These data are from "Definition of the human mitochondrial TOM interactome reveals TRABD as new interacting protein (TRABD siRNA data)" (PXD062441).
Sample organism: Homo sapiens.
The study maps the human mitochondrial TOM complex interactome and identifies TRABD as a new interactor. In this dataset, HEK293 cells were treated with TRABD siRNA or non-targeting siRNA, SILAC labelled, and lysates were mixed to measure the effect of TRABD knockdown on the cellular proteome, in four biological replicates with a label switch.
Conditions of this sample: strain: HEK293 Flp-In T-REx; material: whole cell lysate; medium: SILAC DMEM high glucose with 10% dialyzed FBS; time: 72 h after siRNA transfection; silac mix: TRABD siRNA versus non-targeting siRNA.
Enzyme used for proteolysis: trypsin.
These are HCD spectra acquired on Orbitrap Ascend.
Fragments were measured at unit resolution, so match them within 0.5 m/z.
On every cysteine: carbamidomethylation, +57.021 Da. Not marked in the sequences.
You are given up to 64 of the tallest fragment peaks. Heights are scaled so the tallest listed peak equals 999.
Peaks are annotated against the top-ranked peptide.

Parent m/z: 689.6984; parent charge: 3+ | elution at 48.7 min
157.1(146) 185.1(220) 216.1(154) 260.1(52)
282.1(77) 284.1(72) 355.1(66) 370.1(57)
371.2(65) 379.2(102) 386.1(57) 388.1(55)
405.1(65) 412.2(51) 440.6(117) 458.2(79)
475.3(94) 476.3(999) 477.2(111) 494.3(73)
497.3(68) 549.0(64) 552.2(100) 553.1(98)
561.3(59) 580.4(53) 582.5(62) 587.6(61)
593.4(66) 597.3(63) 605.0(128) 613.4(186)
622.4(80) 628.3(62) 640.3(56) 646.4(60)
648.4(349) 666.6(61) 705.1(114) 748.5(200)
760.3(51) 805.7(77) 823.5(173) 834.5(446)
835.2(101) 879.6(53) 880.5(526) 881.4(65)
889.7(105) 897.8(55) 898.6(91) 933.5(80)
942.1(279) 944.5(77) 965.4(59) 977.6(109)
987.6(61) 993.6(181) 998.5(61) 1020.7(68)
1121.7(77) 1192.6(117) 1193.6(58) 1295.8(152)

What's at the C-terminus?
Arginine, symbol R.

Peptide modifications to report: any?
Yes, specifically a heavy SILAC label on R20.

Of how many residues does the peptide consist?
Residues: 20.

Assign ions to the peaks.
282.1  y2 +PR(+10)
379.2  y3 +P
476.3  y4 +P
613.4  y5 +H
823.5  y7 +PI
412.2  y7++
880.5  y8 +G
993.6  y9 +L
497.3  y9++
1121.7  y10 +Q
561.3  y10++
605.0  y11++ +S
1295.8  y12 +S
648.4  y12++
705.1  y13++ +I
748.5  y14++ +S
834.5  y16++ +GD
898.6  y17++ +Q
977.6  y19++ +AS
458.2  y4-H2O
889.7  y17-H2O++
157.1  a2
185.1  y1 or b2
942.1  y18++ or b19++
477.2  y4 M+1
881.4  y8 M+1

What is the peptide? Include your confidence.
  LASQGDSISSQLGPIHPPPR(+10), 0.99